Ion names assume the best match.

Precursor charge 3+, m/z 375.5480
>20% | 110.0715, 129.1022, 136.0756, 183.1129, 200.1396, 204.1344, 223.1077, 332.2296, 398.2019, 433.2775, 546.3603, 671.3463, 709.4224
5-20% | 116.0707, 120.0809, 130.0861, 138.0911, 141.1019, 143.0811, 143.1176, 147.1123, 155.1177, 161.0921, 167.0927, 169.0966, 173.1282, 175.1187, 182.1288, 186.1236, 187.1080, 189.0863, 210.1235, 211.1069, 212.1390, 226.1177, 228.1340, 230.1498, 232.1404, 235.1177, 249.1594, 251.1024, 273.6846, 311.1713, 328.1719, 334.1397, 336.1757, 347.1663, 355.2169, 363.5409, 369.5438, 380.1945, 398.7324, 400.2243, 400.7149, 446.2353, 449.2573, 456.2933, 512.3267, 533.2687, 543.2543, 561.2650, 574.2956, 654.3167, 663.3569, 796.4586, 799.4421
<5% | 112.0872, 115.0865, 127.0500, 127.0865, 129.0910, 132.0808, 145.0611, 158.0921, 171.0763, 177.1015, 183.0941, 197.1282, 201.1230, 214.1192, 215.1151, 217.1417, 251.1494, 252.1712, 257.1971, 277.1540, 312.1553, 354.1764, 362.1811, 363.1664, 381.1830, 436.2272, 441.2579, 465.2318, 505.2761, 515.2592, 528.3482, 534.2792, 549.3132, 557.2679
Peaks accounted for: 147.1123 is y1 | 332.2296 is y2 | 433.2775 is y3 | 217.1417 is y3^2+ | 546.3603 is y4 | 273.6846 is y4^2+ | 709.4224 is y5 | 355.2169 is y5^2+ | 796.4586 is y6 | 398.7324 is y6^2+ | 449.2573 is y7^2+ | 228.1340 is b2 | 129.1022 is y1-18 | 130.0861 is y1-17 | 528.3482 is y4-18 | 210.1235 is b2-18 | 211.1069 is b2-17 | 311.1713 is b3-18 | 312.1553 is b3-17 | 398.2019 is b4-18 | 561.2650 is b5-18 | 200.1396 is a2 | 369.5438 is precursor-18^3+ | 465.2318 is TSYL internal | 136.0756 is immonium Y
Interpretation: QVTSYLTK(+57.02)K - 45%; or QVTSYLTKK(+57.02) - 25%; or none of these - 30%

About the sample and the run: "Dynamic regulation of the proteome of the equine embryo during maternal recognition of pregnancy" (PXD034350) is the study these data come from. Taxonomy: Equus caballus. Conditions of this sample: material: embryo (conceptus). Peptides were produced with trypsin as the protease. Setup: Q Exactive HF, HCD.